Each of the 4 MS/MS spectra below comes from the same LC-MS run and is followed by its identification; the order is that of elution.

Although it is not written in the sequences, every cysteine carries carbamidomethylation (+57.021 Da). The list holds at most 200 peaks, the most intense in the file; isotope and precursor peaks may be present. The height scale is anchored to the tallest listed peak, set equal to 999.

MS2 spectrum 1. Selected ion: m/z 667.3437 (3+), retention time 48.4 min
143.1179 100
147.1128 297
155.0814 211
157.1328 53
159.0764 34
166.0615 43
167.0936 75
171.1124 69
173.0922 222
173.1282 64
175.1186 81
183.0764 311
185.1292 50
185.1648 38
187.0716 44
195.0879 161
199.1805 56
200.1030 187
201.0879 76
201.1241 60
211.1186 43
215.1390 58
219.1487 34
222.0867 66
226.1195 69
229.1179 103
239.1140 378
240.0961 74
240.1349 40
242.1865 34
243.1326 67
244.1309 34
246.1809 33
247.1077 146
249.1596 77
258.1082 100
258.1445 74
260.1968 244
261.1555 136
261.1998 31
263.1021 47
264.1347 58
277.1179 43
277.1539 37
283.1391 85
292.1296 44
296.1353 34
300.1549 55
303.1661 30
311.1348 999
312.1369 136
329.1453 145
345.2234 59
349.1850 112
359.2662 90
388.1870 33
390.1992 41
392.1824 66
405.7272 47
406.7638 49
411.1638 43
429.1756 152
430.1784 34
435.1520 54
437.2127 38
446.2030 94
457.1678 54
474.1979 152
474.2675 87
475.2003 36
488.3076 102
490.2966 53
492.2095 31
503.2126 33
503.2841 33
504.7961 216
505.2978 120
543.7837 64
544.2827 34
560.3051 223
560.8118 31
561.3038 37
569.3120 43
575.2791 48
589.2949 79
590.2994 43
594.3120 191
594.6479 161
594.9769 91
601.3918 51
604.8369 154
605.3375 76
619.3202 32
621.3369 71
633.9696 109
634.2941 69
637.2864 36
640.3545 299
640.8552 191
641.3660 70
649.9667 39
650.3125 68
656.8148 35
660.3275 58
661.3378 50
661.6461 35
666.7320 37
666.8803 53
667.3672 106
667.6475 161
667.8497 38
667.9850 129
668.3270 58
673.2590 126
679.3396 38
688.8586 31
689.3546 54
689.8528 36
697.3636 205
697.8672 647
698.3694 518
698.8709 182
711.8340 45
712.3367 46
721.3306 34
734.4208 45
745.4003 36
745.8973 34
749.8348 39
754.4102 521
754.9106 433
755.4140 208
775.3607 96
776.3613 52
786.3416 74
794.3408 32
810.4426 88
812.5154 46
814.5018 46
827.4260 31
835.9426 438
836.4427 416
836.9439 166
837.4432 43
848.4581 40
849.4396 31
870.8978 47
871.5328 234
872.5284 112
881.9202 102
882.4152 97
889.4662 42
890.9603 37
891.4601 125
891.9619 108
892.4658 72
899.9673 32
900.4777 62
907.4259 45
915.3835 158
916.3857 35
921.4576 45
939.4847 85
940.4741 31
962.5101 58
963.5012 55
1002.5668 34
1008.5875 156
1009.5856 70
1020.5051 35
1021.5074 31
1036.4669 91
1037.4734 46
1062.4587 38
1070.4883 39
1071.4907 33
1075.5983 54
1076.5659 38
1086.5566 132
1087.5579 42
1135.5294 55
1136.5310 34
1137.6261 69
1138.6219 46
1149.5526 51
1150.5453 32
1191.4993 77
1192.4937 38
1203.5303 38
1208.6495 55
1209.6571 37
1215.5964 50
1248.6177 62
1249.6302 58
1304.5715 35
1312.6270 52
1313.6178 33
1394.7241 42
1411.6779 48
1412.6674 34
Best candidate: EAQYLDAAEHGNVIEVIK via the M+1 peak (near certain)
Calculated monoisotopic mass: 1998.0058 Da
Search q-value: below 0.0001
Fragment annotation:
147.1128  y(1)
159.0764  int DA-CO
167.0936  int HG-CO
173.0922  a(2)
183.0764  b(2)-H2O
187.0716  int DA
195.0879  int HG
200.1030  int AQ
201.0879  b(2)
201.1241  int LD-CO
215.1390  int IE-CO
229.1179  int LD
242.1865  y(2)-H2O
243.1326  int IE
249.1596  int YL-CO
258.1082  int DAA
260.1968  y(2)
261.1998  y(2) 13C
264.1347  int QY-CO
277.1539  int YL
292.1296  int QY
300.1549  int LDA
311.1348  b(3)-H2O
312.1369  b(3)-H2O 13C
329.1453  b(3)
359.2662  y(3)
392.1824  int YLD
474.1979  b(4)-H2O
475.2003  b(4)-H2O 13C
488.3076  y(4)
492.2095  b(4)
504.7961  y(9)++
505.2978  y(9)++ 13C
569.3120  y(10)++
601.3918  y(5)
604.8369  y(11)++
605.3375  y(11)++ 13C
640.3545  y(12)++
640.8552  y(12)++ 13C
688.8586  y(13)-H2O++
689.3546  y(13)-NH3++
689.8528  y(13)-NH3++ 13C
697.8672  y(13)++
698.3694  y(13)++ 13C
698.8709  y(13)++ 13C2
745.4003  y(14)-H2O++
745.8973  y(14)-H2O++ 13C
754.4102  y(14)++
754.9106  y(14)++ 13C
755.4140  y(14)++ 13C2
814.5018  y(7)
827.4260  y(15)-NH3++
835.9426  y(15)++
836.4427  y(15)++ 13C
836.9439  y(15)++ 13C2
837.4432  y(15)++ 13C3
871.5328  y(8)
872.5284  y(8) 13C
890.9603  y(16)-H2O++
891.4601  y(16)-NH3++
891.9619  y(16)-NH3++ 13C
892.4658  y(16)-NH3++ 13C2
899.9673  y(16)++
1008.5875  y(9)
1009.5856  y(9) 13C
1137.6261  y(10)
1138.6219  y(10) 13C
1394.7241  y(13)

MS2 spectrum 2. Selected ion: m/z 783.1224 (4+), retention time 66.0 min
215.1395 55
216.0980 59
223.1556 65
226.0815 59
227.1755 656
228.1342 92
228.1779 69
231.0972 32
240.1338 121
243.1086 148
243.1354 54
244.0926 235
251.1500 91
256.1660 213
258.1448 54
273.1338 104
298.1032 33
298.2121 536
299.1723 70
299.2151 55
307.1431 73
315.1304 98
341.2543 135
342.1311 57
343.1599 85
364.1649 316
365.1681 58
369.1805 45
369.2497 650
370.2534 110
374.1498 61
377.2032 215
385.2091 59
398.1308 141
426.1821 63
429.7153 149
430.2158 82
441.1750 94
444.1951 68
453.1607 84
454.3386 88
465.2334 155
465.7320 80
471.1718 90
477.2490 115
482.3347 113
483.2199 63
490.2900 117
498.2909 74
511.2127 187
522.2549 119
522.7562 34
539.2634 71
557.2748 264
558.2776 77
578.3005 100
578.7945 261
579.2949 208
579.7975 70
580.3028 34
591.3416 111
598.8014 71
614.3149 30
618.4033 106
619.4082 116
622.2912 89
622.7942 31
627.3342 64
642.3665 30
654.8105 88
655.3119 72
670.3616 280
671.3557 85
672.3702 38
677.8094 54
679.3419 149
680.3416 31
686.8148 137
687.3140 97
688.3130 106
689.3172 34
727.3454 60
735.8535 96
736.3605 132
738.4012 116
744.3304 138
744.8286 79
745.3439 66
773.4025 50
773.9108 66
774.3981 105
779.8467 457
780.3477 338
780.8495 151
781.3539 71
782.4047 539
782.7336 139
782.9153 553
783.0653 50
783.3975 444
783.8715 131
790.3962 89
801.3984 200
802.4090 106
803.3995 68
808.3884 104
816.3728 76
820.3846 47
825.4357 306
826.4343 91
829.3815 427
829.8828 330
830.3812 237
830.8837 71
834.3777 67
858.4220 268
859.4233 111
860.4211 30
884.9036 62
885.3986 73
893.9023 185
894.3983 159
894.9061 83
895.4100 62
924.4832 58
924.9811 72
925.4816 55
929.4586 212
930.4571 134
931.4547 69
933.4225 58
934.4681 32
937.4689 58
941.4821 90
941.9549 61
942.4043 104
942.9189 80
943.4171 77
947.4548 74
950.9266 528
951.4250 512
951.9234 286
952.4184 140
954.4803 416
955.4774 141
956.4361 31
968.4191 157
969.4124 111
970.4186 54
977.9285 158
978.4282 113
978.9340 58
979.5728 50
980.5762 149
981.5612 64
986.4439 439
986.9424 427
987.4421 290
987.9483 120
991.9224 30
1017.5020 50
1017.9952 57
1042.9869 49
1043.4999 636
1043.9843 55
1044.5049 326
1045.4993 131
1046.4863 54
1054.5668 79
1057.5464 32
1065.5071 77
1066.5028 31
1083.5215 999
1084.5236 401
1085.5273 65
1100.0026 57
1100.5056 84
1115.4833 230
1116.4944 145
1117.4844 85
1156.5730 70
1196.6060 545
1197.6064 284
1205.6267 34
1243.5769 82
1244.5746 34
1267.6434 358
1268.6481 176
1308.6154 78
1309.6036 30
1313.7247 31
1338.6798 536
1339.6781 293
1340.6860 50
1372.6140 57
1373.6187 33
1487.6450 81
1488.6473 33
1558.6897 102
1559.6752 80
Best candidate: IPCSVLMGANLANEVADEKFCETTIGCK via the M+2 peak (near certain)
Calculated monoisotopic mass: 3126.4494 Da
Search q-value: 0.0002
Fragment annotation:
243.1086  int GAN
299.1723  int ANL
307.1431  y(2)
315.1304  int ANE
343.1599  int NEV
364.1649  y(3)
365.1681  y(3) 13C
374.1498  int MGAN
477.2490  y(4)
539.2634  b(5)-H2O
557.2748  b(5)
558.2776  b(5) 13C
578.3005  y(5)
622.2912  y(10)++
622.7942  y(10)++ 13C
642.3665  a(6)
670.3616  b(6)
677.8094  y(11)-H2O++
679.3419  y(6)
680.3416  y(6) 13C
686.8148  y(11)++
687.3140  y(11)++ 13C
688.3130  int PCSVLM
689.3172  int PCSVLM 13C
744.3304  y(12)++
744.8286  y(12)++ 13C
773.4025  a(7)
779.8467  y(13)++
780.3477  y(13)++ 13C
780.8495  y(13)++ 13C2
781.3539  y(13)++ 13C3
801.3984  b(7)
802.4090  b(7) 13C
808.3884  y(7)
820.3846  y(14)-H2O++
829.3815  y(14)++
829.8828  y(14)++ 13C
830.3812  y(14)++ 13C2
830.8837  y(14)++ 13C3
858.4220  b(8)
859.4233  b(8) 13C
860.4211  b(8) 13C2
884.9036  y(15)-H2O++
885.3986  y(15)-H2O++ 13C
893.9023  y(15)++
894.3983  y(15)++ 13C
894.9061  y(15)++ 13C2
895.4100  y(15)++ 13C3
929.4586  b(9)
930.4571  b(9) 13C
931.4547  b(9) 13C2
942.4043  y(16)-NH3++
950.9266  y(16)++
951.4250  y(16)++ 13C
951.9234  y(16)++ 13C2
952.4184  y(16)++ 13C3
968.4191  y(8)
977.9285  y(17)-NH3++
978.4282  y(17)-NH3++ 13C
978.9340  y(17)-NH3++ 13C2
986.4439  y(17)++
986.9424  y(17)++ 13C
987.4421  y(17)++ 13C2
987.9483  y(17)++ 13C3
1042.9869  y(18)++
1043.4999  b(10)
1044.5049  b(10) 13C
1045.4993  b(10) 13C2
1100.0026  y(19)++
1100.5056  y(19)++ 13C
1115.4833  y(9)
1116.4944  y(9) 13C
1156.5730  b(11)
1243.5769  y(10)
1244.5746  y(10) 13C
1372.6140  y(11)
1373.6187  y(11) 13C
1487.6450  y(12)
1488.6473  y(12) 13C
1558.6897  y(13)

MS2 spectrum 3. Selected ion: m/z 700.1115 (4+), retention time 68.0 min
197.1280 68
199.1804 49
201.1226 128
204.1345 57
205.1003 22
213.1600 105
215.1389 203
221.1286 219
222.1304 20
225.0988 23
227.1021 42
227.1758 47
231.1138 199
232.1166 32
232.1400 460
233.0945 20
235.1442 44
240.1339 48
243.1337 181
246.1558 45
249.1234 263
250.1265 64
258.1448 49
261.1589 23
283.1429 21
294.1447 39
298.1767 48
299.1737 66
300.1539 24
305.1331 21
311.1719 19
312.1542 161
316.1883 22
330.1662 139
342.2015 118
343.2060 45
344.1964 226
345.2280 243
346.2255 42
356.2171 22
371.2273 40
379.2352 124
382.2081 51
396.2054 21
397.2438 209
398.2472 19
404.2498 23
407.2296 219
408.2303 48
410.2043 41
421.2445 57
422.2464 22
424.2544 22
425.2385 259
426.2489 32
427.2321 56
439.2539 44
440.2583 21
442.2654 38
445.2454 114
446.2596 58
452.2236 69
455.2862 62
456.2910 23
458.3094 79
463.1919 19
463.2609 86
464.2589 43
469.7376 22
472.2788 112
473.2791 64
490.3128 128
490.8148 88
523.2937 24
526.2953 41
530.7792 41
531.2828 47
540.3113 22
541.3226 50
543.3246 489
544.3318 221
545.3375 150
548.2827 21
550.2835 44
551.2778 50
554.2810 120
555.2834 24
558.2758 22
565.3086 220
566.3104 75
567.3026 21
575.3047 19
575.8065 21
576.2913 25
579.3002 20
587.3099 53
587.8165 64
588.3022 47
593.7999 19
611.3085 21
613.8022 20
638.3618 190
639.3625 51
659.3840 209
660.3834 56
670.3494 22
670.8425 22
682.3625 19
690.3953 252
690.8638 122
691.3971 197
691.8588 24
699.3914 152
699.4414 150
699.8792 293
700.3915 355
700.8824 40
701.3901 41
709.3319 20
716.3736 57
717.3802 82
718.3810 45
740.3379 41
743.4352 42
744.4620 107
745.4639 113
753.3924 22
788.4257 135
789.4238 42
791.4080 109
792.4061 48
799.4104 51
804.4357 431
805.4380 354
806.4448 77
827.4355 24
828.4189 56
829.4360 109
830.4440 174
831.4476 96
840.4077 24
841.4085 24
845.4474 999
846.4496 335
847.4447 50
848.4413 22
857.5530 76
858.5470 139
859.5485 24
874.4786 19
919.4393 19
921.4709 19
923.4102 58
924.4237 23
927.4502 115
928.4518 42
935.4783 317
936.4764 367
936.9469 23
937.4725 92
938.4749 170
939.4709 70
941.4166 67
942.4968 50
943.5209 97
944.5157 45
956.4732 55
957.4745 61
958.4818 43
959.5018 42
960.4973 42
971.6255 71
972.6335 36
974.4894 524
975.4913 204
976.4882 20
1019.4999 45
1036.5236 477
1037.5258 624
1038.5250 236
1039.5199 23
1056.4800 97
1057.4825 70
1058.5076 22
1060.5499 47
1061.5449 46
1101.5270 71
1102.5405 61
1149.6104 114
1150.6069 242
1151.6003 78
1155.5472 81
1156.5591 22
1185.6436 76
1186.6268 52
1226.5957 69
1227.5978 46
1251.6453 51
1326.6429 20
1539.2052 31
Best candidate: SHINIPEFYVGSILAVESSDPHSLGK via the M+1 peak (very likely)
Calculated monoisotopic mass: 2795.4130 Da
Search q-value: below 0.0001
Fragment annotation:
204.1345  y(2)
225.0988  b(2)
311.1719  y(6)-NH3++
396.2054  b(7)++
404.2498  y(4)
452.2236  b(4)
469.7376  b(8)++
523.2937  y(5)-H2O
548.2827  b(5)-NH3
551.2778  b(9)++
565.3086  b(5)
566.3104  b(5) 13C
613.8022  y(12)++
638.3618  y(6)
639.3625  y(6) 13C
670.3494  y(13)++
753.3924  y(7)
791.4080  b(7)
792.4061  b(7) 13C
840.4077  y(8)
841.4085  y(8) 13C
921.4709  y(18)-NH3++
927.4502  y(9)
928.4518  y(9) 13C
935.4783  b(17)++
938.4749  b(8)
939.4709  b(8) 13C
1056.4800  y(10)
1057.4825  y(10) 13C
1101.5270  b(9)
1155.5472  y(11)
1156.5591  y(11) 13C
1226.5957  y(12)
1227.5978  y(12) 13C
1326.6429  b(12)-H2O

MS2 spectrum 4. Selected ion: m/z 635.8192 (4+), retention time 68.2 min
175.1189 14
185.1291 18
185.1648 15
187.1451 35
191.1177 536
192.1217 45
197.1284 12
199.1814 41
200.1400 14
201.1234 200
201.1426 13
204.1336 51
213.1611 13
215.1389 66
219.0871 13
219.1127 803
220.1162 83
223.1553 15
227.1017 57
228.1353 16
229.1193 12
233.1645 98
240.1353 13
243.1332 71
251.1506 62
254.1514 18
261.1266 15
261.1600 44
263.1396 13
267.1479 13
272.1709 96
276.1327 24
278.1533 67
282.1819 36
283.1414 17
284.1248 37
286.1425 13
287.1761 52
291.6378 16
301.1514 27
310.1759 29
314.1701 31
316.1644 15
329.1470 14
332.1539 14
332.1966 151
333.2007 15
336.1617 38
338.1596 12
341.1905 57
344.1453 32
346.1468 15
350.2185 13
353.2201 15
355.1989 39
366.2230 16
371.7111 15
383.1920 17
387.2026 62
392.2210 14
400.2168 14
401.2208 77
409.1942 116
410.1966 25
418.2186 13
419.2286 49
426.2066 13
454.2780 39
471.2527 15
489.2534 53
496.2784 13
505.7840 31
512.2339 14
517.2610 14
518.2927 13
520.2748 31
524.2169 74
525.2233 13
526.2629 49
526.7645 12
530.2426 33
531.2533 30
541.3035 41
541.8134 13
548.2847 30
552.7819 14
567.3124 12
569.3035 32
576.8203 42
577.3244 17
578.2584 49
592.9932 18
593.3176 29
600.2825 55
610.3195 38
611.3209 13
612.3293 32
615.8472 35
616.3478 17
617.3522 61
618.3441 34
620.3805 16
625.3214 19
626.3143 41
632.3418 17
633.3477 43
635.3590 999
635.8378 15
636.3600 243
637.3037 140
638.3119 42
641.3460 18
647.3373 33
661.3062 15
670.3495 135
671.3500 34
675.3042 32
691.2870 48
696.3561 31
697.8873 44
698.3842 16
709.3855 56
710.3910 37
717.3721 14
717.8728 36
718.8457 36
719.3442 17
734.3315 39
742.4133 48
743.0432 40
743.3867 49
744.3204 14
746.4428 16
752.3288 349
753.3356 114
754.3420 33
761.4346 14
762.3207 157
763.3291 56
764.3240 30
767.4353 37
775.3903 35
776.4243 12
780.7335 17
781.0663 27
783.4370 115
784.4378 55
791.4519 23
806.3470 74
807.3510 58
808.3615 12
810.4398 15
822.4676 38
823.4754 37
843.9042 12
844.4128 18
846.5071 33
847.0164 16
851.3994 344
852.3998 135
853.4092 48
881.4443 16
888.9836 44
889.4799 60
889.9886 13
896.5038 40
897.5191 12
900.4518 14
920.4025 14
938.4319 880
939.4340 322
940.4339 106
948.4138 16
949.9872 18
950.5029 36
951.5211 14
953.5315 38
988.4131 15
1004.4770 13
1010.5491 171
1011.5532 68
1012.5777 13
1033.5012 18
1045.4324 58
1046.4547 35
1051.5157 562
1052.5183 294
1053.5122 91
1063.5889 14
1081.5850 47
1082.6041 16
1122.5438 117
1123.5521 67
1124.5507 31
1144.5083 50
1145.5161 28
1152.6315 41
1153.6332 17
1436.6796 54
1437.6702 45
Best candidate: KWDTCAPEGVLEAAGGLLTDIHGK via the M+2 peak (very likely)
Calculated monoisotopic mass: 2537.2584 Da
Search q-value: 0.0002
Fragment annotation:
204.1336  y(2)
341.1905  y(3)
346.1468  b(5)++
392.2210  y(7)++
454.2780  y(4)
505.7840  y(10)++
531.2533  b(4)
541.3035  y(11)++
569.3035  y(5)
576.8203  y(12)++
577.3244  y(12)++ 13C
592.9932  y(18)+++
632.3418  y(13)-H2O++
641.3460  y(13)++
670.3495  y(6)
671.3500  y(6) 13C
691.2870  b(5)
697.8873  y(14)++
698.3842  y(14)++ 13C
734.3315  a(6)
744.3204  b(6)-H2O
762.3207  b(6)
763.3291  b(6) 13C
783.4370  y(7)
784.4378  y(7) 13C
888.9836  y(18)++
889.4799  y(18)++ 13C
889.9886  y(18)++ 13C2
896.5038  y(8)
953.5315  y(9)
988.4131  b(8)
1010.5491  y(10)
1011.5532  y(10) 13C
1045.4324  b(9)
1063.5889  y(11)-H2O
1081.5850  y(11)
1144.5083  b(10)
1145.5161  b(10) 13C
1152.6315  y(12)
1153.6332  y(12) 13C

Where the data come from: Organism(s): Psylliodes chrysocephalus. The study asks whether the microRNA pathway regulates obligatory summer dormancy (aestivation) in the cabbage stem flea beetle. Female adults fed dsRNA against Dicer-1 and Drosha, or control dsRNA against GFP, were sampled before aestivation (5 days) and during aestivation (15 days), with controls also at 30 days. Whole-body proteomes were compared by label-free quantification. Experimental condition: material: whole body, adult females (pool of 4). Proteolysis: trypsin. Acquisition: HCD on Q Exactive.